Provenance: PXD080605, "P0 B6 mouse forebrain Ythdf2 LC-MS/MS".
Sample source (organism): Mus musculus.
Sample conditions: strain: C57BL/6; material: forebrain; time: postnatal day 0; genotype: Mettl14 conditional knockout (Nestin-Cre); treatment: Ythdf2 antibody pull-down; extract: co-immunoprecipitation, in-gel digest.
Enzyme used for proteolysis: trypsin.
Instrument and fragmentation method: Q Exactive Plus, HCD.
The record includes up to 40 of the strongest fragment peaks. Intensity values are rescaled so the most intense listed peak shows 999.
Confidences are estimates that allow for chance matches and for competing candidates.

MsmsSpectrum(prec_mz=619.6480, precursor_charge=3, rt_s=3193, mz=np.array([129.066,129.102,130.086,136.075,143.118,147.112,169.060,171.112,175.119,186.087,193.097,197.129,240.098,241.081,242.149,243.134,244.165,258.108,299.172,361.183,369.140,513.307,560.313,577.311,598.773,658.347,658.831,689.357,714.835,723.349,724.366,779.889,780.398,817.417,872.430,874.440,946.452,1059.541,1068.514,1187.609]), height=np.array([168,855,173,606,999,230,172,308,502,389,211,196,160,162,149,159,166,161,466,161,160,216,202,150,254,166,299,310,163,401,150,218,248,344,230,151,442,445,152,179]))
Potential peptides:
* IGQLEEQLEQEAKE[+57.0215]R | high
Formula: C77H129N23O30; Theoretical neutral mass: 1855.9276 Da; Precursor mass error: -2.9 ppm; Matched intensity: 62%; Backbone bonds with an ion: 13 of 14; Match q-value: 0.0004; Source protein: Myosin-10 (Myh10, Q61879); Position in protein: 1823-1837; Precursor neutral mass: 1855.922 Da; Order not shown by the fragments: A12-K13
Ions assigned: 143.118 -> a2; 175.119 -> y1; 299.172 -> b3; 1059.541 -> y8; 946.452 -> y7; 723.349 -> y11 2+; 186.087 -> internal GQ; 817.417 -> y6; 689.357 -> y5; 171.112 -> b2; 658.831 -> y10 2+; 780.398 -> b7-H2O; 872.430 -> y14 2+; 779.889 -> y12 2+; 560.313 -> y4; 1187.609 -> y9; 714.835 -> y11-NH3 2+; 258.108 -> internal EQ; 361.183 -> y2; 240.098 -> internal EQ-H2O; 243.134 -> internal LE; 242.149 -> internal QL